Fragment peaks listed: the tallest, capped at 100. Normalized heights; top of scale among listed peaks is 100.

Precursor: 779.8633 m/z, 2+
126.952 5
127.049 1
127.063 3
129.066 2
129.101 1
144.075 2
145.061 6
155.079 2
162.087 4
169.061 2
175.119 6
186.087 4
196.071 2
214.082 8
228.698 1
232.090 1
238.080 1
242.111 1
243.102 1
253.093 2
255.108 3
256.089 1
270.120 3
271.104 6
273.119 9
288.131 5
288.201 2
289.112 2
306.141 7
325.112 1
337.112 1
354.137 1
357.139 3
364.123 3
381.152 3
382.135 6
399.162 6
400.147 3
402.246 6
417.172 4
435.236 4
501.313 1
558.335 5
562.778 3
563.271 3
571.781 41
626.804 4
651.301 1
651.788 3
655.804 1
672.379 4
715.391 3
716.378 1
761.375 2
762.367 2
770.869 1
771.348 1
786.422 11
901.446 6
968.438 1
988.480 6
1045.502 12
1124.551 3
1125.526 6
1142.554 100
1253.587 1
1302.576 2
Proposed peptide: GSSGQPGSDNNGVNIR (confidence 99%)
Elemental formula: C60H99N23O26; Monoisotopic mass: 1557.7132 Da; Matched intensity: 78%; Bond coverage: 14 of 15; Stretches of unproven order: G1-S2
Peak identities: 175.119 = y1, 288.201 = y2, 402.246 = y3, 501.313 = y4, 558.335 = y5, 672.379 = y6, 786.422 = y7, 901.446 = y8, 988.480 = y9, 1045.502 = y10, 1142.554 = y11, 571.781 = y11^2+, 145.061 = b2, 232.090 = b3, 289.112 = b4, 417.172 = b5, 1124.551 = y11-H2O, 1125.526 = y11-NH3, 562.778 = y11-H2O^2+, 563.271 = y11-NH3^2+, 1253.587 = y12-NH3, 626.804 = y12-H2O^2+, 655.804 = y13-NH3^2+, 127.049 = b2-H2O, 214.082 = b3-H2O, 271.104 = b4-H2O, 399.162 = b5-H2O, 400.147 = b5-NH3, 771.348 = precursor-NH3^2+, 186.087 = int. GQ, 242.111 = int. PGS, 255.108 = int. SGQ-H2O, 273.119 = int. SGQ, 357.139 = int. PGSD

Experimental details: Digest: trypsin. The instrument in this experiment was Q Exactive HF; ions were fragmented by HCD.